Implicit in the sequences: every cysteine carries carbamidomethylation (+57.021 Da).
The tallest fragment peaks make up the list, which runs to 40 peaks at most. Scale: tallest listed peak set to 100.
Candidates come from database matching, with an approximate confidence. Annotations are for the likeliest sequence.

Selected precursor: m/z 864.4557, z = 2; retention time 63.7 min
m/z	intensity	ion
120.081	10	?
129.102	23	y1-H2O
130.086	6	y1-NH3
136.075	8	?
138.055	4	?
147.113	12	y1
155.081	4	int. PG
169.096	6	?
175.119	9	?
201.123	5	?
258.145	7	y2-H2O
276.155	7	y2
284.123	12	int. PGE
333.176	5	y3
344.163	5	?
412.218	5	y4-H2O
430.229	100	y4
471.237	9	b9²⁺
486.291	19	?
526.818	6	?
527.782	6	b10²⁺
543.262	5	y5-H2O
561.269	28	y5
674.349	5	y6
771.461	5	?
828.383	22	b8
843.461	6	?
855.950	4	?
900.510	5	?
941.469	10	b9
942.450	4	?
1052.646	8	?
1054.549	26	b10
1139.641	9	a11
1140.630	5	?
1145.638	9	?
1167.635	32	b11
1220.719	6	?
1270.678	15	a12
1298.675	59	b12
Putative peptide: ALRDEGADLLIMPGEK
Probability: 99%
Error: +2.6 ppm
Explained intensity: 77%
Bond coverage: 8 of 15
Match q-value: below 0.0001
Residues the ladder does not order: A1-D8

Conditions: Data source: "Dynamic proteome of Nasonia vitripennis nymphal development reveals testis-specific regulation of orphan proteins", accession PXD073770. The sample was sourced from Nasonia vitripennis. Protease: trypsin. Data acquired on Q Exactive HF.